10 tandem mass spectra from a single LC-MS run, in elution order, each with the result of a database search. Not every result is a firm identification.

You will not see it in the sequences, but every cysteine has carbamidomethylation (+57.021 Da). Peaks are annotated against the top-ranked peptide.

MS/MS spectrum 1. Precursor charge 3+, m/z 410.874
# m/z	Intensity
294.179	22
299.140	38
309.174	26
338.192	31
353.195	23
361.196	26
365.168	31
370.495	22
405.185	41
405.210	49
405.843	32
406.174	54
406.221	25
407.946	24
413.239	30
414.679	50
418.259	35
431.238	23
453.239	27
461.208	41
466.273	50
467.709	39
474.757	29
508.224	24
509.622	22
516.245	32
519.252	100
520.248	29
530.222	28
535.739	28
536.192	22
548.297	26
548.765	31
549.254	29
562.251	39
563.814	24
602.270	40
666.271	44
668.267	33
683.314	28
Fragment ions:
b4+: 466.273
y5+: 666.271
y3-H2O+: 405.185
b3+: 353.195
Peptide call: KHSLVNEEM(+15.99)K
Confidence: highly likely
Alternatives: none in contention
Monoisotopic mass: 1229.6074 Da | Observed mass: 1229.600 Da

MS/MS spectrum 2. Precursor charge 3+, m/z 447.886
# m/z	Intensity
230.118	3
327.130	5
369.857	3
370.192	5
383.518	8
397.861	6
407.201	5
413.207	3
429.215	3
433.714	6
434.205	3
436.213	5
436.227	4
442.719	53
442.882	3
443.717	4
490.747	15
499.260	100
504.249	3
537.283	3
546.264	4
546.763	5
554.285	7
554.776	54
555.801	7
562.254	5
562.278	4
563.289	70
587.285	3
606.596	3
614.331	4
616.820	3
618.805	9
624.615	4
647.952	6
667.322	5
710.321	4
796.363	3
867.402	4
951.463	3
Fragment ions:
y8++: 499.260
y9++: 563.289
y9-NH3++: 554.776
y7++: 442.719
y8-NH3++: 490.747
y9-H2O++: 554.285
y7-H2O++: 433.714
y5-NH3+: 667.322
y6++: 407.201
b3-H2O+: 327.130
y7-NH3+: 867.402
y7-NH3++: 434.205
y3-NH3+: 429.215
y6-NH3+: 796.363
Peptide call: DTQIAETHRDR
Confidence: highly likely
Alternatives: none in contention
Monoisotopic mass: 1340.6433 Da | Observed mass: 1340.636 Da

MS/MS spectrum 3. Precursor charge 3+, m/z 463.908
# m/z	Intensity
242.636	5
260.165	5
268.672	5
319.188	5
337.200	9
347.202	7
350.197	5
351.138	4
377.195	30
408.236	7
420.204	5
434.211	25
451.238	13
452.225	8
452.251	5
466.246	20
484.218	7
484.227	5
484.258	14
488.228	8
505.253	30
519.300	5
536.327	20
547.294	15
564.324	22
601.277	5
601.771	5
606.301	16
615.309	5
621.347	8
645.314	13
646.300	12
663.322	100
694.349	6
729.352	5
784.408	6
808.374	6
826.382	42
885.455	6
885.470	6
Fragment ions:
y6+: 663.322
y7+: 826.382
y4+: 505.253
y3+: 377.195
b4-NH3+: 434.211
b5+: 564.324
a5+: 536.327
y5+: 606.301
b5-NH3+: 547.294
b4+: 451.238
y6-H2O+: 645.314
y6-NH3+: 646.300
b3+: 337.200
y4-NH3+: 488.228
b7+: 784.408
b8+: 885.455
y7-H2O+: 808.374
b3-H2O+: 319.188
Peptide call: KAHNIYGTQMAR
Confidence: almost certain
Alternatives: none in contention
Monoisotopic mass: 1388.6983 Da | Observed mass: 1388.702 Da

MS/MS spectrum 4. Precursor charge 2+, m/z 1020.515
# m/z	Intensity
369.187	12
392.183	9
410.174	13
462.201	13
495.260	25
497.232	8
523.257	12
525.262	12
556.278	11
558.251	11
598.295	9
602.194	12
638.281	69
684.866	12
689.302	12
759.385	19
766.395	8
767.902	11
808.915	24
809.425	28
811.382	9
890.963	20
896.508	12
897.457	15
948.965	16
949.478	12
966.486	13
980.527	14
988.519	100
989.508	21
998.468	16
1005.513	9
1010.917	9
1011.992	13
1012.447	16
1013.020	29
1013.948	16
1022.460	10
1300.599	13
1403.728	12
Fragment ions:
precursor-CH4SO++: 988.519
b5+: 638.281
a4+: 495.260
y15++: 759.385
y17++: 897.457
b3+: 410.174
precursor-NH3++: 1011.992
b4+: 523.257
Peptide call: M(+15.99)VYIDPATGQETGSSVIKK
Confidence: about even
Alternatives: none in contention
Observed mass: 2039.015 Da

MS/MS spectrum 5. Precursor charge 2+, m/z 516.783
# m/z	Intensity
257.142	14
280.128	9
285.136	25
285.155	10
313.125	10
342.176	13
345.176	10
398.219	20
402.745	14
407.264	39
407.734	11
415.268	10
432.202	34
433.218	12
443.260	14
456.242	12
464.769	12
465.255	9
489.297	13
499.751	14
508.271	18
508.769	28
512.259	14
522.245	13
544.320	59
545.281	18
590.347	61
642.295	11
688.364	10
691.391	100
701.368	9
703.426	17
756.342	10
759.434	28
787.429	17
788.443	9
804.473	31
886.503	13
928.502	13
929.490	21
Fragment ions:
y5+: 691.391
y4+: 544.320
y3+: 407.264
internal-FHF: 432.202
y6+: 804.473
internal-LFH: 398.219
internal-LFHF: 545.281
precursor-NH3++: 508.271
y6++: 402.745
internal-NLFH: 512.259
b3+: 342.176
b6-NH3+: 756.342
Peptide call: NNLFHFLK
Confidence: almost certain
Alternatives: none in contention
Monoisotopic mass: 1031.5553 Da | Observed mass: 1031.551 Da

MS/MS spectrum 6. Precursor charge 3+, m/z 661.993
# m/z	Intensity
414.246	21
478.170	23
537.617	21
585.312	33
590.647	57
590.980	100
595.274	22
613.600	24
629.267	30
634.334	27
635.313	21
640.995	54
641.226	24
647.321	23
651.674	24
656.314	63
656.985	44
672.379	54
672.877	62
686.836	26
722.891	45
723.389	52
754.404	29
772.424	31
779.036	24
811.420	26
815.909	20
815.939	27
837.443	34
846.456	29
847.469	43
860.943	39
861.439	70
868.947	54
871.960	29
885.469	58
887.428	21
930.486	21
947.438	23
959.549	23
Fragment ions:
precursor-NH3+++: 656.314
y12++ iso1: 672.877
y12++: 672.379
y7+: 846.456
y14++: 811.420
b5+: 641.226
y8+: 959.549
Peptide call: TM(+15.99)NDYPLSSILDKQNTK
Confidence: highly likely
Alternatives: none in contention
Monoisotopic mass: 1982.9619 Da | Observed mass: 1982.957 Da

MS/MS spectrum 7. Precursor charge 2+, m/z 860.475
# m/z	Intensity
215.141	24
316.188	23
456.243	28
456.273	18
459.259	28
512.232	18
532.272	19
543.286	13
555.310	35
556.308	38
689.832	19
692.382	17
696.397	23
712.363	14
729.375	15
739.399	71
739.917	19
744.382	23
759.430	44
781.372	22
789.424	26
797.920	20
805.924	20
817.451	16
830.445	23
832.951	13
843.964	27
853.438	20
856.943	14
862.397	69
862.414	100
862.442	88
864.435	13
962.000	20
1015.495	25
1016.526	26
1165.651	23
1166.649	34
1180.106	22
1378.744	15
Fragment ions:
b5+: 555.310
y10+ iso1: 1166.649
b4+: 456.243
a2+: 215.141
y10+: 1165.651
y12+: 1378.744
Peptide call: EIVNVIESLGYDKIK
Confidence: about even
Alternatives: none in contention
Observed mass: 1718.935 Da

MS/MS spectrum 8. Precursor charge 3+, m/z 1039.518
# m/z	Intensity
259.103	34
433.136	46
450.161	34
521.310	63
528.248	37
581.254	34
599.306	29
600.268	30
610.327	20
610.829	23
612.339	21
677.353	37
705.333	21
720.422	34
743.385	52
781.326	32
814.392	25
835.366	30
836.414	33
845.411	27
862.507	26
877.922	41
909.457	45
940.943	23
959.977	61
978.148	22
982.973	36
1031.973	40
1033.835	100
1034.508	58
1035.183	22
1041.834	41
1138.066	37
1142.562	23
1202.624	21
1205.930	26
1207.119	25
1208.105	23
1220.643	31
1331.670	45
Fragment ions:
precursor-NH3+++: 1033.835
y17++: 959.977
y6+: 743.385
y16++: 909.457
y20++: 1142.562
y10++ iso1: 610.829
b17-NH3++: 940.943
y25+++: 978.148
y5+: 612.339
y10-NH3+: 1202.624
y10++: 610.327
Peptide call: ALDNKYQAFFTPTEDGVYTIVMQHTVK
Confidence: highly likely
Alternatives: none in contention
Monoisotopic mass: 3115.5325 Da | Observed mass: 3115.532 Da

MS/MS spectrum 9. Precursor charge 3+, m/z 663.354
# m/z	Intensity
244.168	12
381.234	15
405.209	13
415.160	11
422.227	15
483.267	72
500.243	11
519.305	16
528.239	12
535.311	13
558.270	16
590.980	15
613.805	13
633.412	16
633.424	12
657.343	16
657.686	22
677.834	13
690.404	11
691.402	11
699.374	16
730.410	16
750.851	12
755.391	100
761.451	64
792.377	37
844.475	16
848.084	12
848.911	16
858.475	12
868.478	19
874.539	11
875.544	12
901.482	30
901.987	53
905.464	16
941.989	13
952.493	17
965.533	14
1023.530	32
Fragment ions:
y7+: 755.391
y9++: 483.267
b8+: 1023.530
precursor-NH3+++: 657.686
y8+: 868.478
b7+: 952.493
precursor-H2O+++: 657.343
y4+: 422.227
y9+: 965.533
y5+: 535.311
b5+: 690.404
Peptide call: KLYVWFDAPIGYISSTK
Confidence: highly likely
Alternatives: none in contention
Monoisotopic mass: 1987.0455 Da | Observed mass: 1987.040 Da
Likely interfering peptide: NADNIDKDNLLQYIIPK/3 at m/z 663.02, with y2+ 244.168, b4+ 415.160, b5+ 528.239, y6+ 761.451, y7+ 874.539

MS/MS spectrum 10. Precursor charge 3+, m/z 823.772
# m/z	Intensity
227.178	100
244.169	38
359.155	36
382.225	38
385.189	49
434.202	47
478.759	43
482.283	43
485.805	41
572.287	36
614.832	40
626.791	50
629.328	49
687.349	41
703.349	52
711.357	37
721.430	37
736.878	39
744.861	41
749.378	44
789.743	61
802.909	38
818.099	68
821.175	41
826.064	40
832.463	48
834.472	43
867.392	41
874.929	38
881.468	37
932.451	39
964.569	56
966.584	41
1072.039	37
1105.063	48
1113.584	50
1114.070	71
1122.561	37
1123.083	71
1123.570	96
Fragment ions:
b2+: 227.178
precursor-NH3+++: 818.099
b18++: 1113.584
y7-H2O+: 832.463
b18-NH3++: 1105.063
y8++: 482.283
b12-H2O++: 744.861
y2+: 244.169
b14++: 874.929
y6+: 721.430
internal-TQE: 359.155
b9++: 572.287
Peptide call: LITQEKWDEIYSLENLIHPK
Confidence: highly likely
Alternatives: none in contention
Monoisotopic mass: 2468.2951 Da | Observed mass: 2468.294 Da

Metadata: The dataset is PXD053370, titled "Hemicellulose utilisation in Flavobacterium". Sample origin: Flavobacterium sp. F52. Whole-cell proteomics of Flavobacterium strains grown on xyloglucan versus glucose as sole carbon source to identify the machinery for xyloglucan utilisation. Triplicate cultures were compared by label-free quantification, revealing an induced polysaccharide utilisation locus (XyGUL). The proteins had been digested by trypsin. Instrument for these spectra: Orbitrap Fusion.